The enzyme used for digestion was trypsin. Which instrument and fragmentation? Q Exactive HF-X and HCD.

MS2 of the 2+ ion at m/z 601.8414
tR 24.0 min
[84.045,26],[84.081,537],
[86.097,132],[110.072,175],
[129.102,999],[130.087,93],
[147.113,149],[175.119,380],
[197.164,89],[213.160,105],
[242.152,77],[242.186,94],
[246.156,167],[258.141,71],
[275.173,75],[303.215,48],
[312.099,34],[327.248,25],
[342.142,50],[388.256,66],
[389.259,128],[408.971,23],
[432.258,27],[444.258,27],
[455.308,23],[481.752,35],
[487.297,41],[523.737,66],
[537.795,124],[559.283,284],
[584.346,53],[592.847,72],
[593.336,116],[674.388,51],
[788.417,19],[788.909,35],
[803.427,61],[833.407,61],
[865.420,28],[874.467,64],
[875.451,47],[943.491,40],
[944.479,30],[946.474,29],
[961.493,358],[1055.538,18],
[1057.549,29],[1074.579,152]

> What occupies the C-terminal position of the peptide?
Lysine, symbol K.

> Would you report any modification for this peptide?
No, none.

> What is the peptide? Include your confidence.
1. KLSAEELERK - high

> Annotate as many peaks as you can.
129.10 (y1-H2O), 84.08 (K-NH3 immonium), 961.49 (y8), 1074.58 (y9), 147.11 (y1), 86.10 (L/I immonium), 537.80 (y9 2+), 593.34 (precursor-NH3 2+), 242.19 (b2), 130.09 (y1-NH3), 874.47 (y7), 803.43 (y6), 674.39 (y5), 303.22 (y2), 943.49 (y8-H2O), 944.48 (y8-NH3), 1057.55 (y9-NH3), 432.26 (y3), 84.05 (E-H2O immonium)